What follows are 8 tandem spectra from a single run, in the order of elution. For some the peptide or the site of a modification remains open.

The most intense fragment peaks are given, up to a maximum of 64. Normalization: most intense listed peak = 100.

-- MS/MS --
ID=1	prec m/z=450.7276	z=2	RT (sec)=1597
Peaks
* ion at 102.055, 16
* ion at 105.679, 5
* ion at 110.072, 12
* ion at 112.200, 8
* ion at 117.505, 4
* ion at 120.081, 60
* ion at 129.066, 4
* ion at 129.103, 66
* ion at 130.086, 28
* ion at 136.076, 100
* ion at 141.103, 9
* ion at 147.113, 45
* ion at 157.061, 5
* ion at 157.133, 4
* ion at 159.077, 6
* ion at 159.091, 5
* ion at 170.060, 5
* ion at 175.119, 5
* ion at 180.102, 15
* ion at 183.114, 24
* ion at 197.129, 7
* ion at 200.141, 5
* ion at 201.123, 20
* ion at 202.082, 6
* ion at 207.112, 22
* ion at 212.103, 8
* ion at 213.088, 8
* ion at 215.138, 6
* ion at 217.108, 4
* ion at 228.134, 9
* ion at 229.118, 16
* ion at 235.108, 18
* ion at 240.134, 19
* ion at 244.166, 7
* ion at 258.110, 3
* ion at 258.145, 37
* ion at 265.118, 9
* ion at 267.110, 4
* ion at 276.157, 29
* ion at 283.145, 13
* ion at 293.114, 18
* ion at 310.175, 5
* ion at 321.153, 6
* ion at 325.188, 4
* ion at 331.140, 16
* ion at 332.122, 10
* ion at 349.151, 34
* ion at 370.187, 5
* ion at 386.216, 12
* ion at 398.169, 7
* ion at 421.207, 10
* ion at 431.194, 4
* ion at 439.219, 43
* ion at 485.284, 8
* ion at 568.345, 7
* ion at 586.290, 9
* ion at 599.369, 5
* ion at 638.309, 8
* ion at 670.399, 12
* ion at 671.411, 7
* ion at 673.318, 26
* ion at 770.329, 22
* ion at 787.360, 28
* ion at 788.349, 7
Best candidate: INSFYEK, 95%
Calculated mass: 899.4389 Da | Error: +2.0 ppm | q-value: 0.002 | Precursor neutral mass: 899.441 Da
Marked peaks: 147.113 (y1) | 276.157 (y2) | 439.219 (y3) | 586.290 (y4) | 673.318 (y5) | 787.360 (y6) | 228.134 (b2) | 129.103 (y1-H2O) | 130.086 (y1-NH3) | 258.145 (y2-H2O) | 421.207 (y3-H2O) | 770.329 (y6-NH3) | 200.141 (a2) | 202.082 (NS internal) | 207.112 (SF-CO internal) | 235.108 (SF internal) | 265.118 (YE-CO internal) | 293.114 (YE internal) | 331.140 (NSF-H2O internal) | 349.151 (NSF internal) | 398.169 (SFY internal) | 102.055 (imm(E)) | 120.081 (imm(F)) | 136.076 (imm(Y))

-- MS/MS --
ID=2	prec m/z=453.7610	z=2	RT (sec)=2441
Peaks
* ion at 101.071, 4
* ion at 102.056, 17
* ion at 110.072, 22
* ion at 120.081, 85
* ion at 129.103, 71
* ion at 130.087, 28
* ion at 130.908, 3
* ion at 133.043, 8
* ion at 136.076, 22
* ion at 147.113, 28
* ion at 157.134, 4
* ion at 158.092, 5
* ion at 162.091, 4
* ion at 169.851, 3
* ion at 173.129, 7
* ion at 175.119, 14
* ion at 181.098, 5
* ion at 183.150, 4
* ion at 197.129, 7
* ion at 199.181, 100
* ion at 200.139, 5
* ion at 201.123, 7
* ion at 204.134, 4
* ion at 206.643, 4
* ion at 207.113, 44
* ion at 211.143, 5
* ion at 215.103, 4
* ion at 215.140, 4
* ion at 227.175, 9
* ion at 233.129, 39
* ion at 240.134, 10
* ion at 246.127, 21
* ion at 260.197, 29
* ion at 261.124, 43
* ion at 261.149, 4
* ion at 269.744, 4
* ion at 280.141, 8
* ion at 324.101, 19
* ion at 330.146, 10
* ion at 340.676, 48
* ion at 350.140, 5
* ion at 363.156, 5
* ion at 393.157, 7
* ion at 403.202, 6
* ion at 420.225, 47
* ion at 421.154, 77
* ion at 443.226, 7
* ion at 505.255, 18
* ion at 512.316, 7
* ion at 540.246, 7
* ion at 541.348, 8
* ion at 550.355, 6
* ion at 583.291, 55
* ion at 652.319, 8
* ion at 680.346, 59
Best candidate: LLPYC[Carbamidomethyl]LK, 90%
Calculated mass: 905.5045 Da | Error: +3.3 ppm | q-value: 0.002 | Precursor neutral mass: 905.507 Da
Marked peaks: 147.113 (y1) | 260.197 (y2) | 420.225 (y3) | 583.291 (y4) | 680.346 (y5) | 340.676 (y5^2) | 227.175 (b2) | 129.103 (y1-H2O) | 130.087 (y1-NH3) | 403.202 (y3-NH3) | 199.181 (a2) | 421.154 (PYC[Carbamidomethyl] internal) | 133.043 (imm(C(cam))) | 136.076 (imm(Y))

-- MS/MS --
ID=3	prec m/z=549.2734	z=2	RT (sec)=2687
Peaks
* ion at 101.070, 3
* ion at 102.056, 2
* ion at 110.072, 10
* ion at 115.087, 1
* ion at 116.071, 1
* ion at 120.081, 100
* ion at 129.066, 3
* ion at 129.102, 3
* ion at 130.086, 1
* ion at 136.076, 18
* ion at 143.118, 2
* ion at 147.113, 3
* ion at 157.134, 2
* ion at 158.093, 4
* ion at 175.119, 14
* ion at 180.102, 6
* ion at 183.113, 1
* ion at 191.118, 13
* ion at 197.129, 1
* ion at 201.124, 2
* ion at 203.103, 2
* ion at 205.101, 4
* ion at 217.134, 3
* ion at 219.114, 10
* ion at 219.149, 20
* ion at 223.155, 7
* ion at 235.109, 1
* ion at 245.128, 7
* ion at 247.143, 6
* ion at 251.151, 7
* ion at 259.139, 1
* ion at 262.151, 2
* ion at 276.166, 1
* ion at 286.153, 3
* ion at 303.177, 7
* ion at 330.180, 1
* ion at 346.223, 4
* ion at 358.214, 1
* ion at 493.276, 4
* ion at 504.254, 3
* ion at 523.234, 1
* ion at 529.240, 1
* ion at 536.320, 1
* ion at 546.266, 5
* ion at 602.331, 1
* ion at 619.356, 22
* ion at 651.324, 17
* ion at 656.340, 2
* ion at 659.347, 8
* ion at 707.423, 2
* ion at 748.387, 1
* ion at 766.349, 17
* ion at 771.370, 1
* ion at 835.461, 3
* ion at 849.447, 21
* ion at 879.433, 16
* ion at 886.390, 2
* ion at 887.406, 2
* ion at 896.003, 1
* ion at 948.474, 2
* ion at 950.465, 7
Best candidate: FALDFNNTR, 99%
Calculated mass: 1096.5302 Da | Error: +1.9 ppm | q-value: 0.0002 | Precursor neutral mass: 1096.532 Da
Marked peaks: 175.119 (y1) | 276.166 (y2) | 504.254 (y4) | 651.324 (y5) | 766.349 (y6) | 879.433 (y7) | 950.465 (y8) | 219.114 (b2) | 158.093 (y1-NH3) | 259.139 (y2-NH3) | 191.118 (a2) | 120.081 (imm(F))
Likely co-fragmented peptide: HLLEYDDVLNEQR (3+, m/z 548.61): 251.151 (b2) | 303.177 (y2) | 493.276 (b4) | 546.266 (y4) | 656.340 (b5) | 659.347 (y5) | 771.370 (b6) | 886.390 (b7)

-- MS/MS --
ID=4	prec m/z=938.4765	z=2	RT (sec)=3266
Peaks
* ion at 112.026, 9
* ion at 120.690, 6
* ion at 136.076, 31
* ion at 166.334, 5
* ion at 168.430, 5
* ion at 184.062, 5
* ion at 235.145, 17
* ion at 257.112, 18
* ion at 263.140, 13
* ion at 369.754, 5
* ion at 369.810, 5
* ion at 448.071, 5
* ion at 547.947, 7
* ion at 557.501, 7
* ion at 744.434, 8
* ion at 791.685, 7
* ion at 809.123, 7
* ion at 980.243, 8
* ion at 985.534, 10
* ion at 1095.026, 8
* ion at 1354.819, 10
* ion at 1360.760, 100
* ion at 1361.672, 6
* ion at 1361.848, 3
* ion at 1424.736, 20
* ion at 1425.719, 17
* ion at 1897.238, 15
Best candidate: no reliable match
Precursor neutral mass: 1874.938 Da

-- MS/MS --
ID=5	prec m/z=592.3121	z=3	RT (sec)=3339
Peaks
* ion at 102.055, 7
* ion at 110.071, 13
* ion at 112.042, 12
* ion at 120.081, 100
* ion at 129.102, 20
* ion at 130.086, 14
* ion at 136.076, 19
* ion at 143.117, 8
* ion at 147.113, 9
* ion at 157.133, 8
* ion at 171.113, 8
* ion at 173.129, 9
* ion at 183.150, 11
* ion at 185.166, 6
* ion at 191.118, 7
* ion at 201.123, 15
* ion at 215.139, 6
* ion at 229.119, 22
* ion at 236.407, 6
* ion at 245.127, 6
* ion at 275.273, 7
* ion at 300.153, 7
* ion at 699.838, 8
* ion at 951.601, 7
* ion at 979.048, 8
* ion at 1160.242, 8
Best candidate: unknown
Precursor neutral mass: 1773.914 Da

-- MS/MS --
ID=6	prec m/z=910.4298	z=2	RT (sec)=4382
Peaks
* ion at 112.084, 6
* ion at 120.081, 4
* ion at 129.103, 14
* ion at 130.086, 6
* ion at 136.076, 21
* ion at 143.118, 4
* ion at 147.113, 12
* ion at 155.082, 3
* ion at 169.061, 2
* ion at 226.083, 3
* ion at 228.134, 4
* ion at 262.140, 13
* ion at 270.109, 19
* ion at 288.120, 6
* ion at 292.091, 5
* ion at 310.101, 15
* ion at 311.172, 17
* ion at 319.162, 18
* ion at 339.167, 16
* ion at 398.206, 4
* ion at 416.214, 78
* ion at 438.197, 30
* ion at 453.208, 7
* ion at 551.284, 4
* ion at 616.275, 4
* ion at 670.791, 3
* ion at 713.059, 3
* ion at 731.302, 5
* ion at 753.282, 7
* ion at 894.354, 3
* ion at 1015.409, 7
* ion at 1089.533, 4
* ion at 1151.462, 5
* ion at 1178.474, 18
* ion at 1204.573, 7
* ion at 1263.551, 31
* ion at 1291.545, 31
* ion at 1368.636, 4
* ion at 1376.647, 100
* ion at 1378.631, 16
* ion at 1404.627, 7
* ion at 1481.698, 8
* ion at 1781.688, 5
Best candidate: unidentified
Precursor neutral mass: 1818.845 Da

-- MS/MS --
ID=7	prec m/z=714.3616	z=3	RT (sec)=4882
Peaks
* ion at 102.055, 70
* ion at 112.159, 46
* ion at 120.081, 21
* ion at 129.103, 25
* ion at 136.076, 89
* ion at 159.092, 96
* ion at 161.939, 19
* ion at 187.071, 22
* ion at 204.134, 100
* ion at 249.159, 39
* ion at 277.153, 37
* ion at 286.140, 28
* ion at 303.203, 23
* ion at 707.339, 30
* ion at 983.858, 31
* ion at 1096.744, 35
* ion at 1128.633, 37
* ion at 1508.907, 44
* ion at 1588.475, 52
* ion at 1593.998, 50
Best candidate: unassigned
Precursor neutral mass: 2140.063 Da

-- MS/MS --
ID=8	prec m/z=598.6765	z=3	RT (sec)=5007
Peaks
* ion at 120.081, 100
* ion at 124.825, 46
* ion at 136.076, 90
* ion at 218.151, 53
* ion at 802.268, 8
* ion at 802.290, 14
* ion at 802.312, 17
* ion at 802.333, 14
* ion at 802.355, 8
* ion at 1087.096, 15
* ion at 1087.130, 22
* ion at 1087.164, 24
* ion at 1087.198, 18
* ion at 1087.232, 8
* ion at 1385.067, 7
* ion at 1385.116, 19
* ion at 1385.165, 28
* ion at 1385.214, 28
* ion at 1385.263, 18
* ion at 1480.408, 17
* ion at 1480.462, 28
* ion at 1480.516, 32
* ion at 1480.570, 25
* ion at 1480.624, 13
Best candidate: no confident match
Precursor neutral mass: 1793.008 Da

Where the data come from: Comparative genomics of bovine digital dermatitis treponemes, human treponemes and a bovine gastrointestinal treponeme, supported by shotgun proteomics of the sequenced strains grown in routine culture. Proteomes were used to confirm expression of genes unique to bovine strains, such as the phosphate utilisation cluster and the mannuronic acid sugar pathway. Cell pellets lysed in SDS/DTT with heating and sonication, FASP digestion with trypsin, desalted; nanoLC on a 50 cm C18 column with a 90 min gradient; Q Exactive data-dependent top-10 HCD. Experimental condition: organism: Treponema pedis; material: cell pellet. Protease used: trypsin. The instrument used was Q Exactive.